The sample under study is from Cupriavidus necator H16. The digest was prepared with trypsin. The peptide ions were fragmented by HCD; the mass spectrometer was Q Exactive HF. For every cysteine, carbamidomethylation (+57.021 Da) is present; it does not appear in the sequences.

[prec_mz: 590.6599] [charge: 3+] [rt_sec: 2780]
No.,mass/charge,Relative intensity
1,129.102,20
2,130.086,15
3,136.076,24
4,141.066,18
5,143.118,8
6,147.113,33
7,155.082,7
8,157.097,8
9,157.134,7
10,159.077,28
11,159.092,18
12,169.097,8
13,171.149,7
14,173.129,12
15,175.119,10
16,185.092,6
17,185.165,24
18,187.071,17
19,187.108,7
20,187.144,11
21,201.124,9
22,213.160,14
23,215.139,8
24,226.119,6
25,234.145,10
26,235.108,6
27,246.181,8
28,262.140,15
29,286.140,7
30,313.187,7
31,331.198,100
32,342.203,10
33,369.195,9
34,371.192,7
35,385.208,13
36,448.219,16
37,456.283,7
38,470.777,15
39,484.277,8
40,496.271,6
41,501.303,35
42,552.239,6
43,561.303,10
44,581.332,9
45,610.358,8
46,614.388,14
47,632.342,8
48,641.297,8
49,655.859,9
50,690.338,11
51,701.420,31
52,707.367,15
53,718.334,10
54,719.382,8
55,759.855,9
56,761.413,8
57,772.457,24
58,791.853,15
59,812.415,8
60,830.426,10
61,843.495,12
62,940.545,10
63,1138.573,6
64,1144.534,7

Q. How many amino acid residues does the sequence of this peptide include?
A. Its length is 19 residues.

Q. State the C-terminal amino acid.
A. Lysine [K].

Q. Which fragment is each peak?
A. 147.11 [y1], 234.15 [y2], 331.20 [y3], 501.30 [y5], 614.39 [y6], 701.42 [y7], 772.46 [y8], 843.50 [y9], 940.55 [y10], 470.78 [y10++], 157.10 [b2], 385.21 [b4], 484.28 [b5], 830.43 [b9], 130.09 [y1-NH3], 313.19 [y3-H2O], 812.42 [b9-H2O], 1138.57 [b13-H2O], 129.10 [a2], 456.28 [a5], 141.07 [int TG-H2O], 155.08 [int GP], 159.08 [int TG], 169.10 [int PA], 173.13 [int SI-CO], 185.09 [int PS], 187.11 [int VS], 201.12 [int SI], 226.12 [int GPA], 286.14 [int GID]

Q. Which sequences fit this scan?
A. VGIDVSTTGPAASIGIPSK (0.99)

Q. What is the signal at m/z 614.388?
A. Assignment for m/z 614.388: y6, i.e. the last 6 residues (IGIPSK), charge 1+.

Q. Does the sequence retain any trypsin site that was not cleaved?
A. Missed cleavages: none.

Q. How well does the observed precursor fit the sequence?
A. Error +0.4 ppm vs. calculated m/z 590.6596.